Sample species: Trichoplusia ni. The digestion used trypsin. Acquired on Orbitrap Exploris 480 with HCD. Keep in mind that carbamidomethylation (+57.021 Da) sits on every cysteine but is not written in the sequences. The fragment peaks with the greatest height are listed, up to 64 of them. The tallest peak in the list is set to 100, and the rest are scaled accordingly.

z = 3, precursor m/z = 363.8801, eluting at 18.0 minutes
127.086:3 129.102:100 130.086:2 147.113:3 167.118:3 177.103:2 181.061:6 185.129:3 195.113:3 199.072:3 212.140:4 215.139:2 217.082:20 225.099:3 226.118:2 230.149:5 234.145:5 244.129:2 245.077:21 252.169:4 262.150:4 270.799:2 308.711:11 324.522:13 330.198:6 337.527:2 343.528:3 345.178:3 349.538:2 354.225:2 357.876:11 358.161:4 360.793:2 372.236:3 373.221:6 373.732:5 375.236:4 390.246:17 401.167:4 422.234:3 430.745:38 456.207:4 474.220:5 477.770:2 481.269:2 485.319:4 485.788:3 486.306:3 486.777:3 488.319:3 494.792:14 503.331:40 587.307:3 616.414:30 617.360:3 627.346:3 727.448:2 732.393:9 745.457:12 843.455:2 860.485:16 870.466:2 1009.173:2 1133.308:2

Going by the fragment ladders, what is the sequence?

The uncharged mass of the precursor at m/z 363.8801 (3+) is 1088.618 Da.

In the y series, reading runs from the C-terminus and begins at water plus a proton (19.018):
y1 147.113: +128.095 = K
y2 234.145: +87.032 = S
y3 390.246: +156.101 = R
y4 503.331: +113.085 = L/I
y5 616.414: +113.083 = L/I
y6 745.457: +129.043 = E
y7 860.485: +115.028 = D
Delta mass, final y ion to intact peptide (MH+): 229.14 = a gap, perhaps K + T

The b ions, taken from the N-terminus, build up from a proton (1.007):
b2 230.149: +229.142 = a gap, perhaps K + T
b3 345.178: +115.029 = D
b4 474.220: +129.042 = E
b5 587.307: +113.087 = L/I

What the steps support is [229.142 Da]DELLRSK; they leave the rest open. L is written for L/I.

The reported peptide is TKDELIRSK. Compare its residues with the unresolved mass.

TK accounts for the 229.142 gap (calc. 229.143).
Whole peptide: calculated 1088.619 Da, measured 1088.618.

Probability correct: 99%
Peaks accounted for: y1 147.113 | y2 234.145 | y3 390.246 | y4 503.331 | y4^2 252.169 | y5 616.414 | y5^2 308.711 | y6 745.457 | y7 860.485 | y7^2 430.745 | y8^2 494.792 | y8^3 330.198 | b2 230.149 | b3 345.178 | b4 474.220 | b5 587.307 | y1-H2O 129.102 | y1-NH3 130.086 | y3-H2O 372.236 | y3-NH3 373.221 | y4-H2O 485.319 | y4-NH3 486.306 | y6-H2O 727.448 | y7-NH3 843.455 | y7-NH3^2 422.234 | y8-H2O^2 485.788 | b2-H2O 212.140 | b4-H2O 456.207 | precursor-H2O^3 357.876 | int(DE-CO) 217.082 | int(KD) 244.129 | int(DE) 245.077 | int(DEL) 358.161